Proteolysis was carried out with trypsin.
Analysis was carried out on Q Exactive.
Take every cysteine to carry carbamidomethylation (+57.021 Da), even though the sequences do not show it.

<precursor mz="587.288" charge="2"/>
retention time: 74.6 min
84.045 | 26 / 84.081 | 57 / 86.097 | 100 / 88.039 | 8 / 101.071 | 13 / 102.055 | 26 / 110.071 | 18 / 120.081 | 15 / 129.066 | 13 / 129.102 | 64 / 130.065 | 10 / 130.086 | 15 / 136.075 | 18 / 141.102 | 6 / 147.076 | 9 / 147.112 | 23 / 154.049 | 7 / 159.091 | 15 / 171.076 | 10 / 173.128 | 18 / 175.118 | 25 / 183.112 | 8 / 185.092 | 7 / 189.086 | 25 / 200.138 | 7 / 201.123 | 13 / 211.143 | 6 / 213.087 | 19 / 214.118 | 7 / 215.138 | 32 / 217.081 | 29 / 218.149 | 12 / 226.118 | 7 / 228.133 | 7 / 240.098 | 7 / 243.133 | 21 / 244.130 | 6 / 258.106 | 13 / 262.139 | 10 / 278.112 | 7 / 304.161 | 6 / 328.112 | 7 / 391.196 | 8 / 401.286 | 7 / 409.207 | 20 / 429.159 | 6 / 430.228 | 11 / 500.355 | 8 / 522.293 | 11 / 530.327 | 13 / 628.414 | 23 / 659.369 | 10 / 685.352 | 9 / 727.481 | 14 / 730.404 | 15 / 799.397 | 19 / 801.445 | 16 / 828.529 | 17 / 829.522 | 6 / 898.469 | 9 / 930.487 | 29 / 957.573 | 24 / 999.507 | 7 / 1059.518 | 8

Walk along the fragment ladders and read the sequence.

A neutral mass of 1172.561 Da follows from the precursor at m/z 587.288 with charge 2+.

y series, reading in from the C-terminus, initial value water plus a proton (19.018):
y1 147.112: +128.094 = K
y2 262.139: +115.027 = D
y3 409.207: +147.068 = F
y4 522.293: +113.086 = L/I
y5 685.352: +163.059 = Y
y6 799.397: +114.045 = N
y7 898.469: +99.072 = V
y8 999.507: +101.038 = T
Subtracting the last y ion from MH+: 174.06 = maybe S + S

Reading, N- to C-terminus: [174.06]TVNYLFDK (unresolved stretches are given as masses). L is written for L/I.

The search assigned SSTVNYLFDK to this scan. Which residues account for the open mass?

- SS: calculated 174.064, observed 174.06
The peptide's calculated mass is 1172.571 Da.

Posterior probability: 0.90
Peaks accounted for:
147.112 y1
262.139 y2
409.207 y3
522.293 y4
685.352 y5
799.397 y6
898.469 y7
999.507 y8
129.102 y1-H2O
130.086 y1-NH3
244.130 y2-H2O
391.196 y3-H2O
258.106 b3-H2O
147.076 a2
84.081 imm K-NH3
86.097 imm L/I
88.039 imm D
120.081 imm F
136.075 imm Y
Likely interfering peptide: LEEAAELIER/2 at m/z 586.81, with y1 175.118, b2 243.133, y2 304.161, y4 530.327, y5 659.369, y6 730.404, y7 801.445, y8 930.487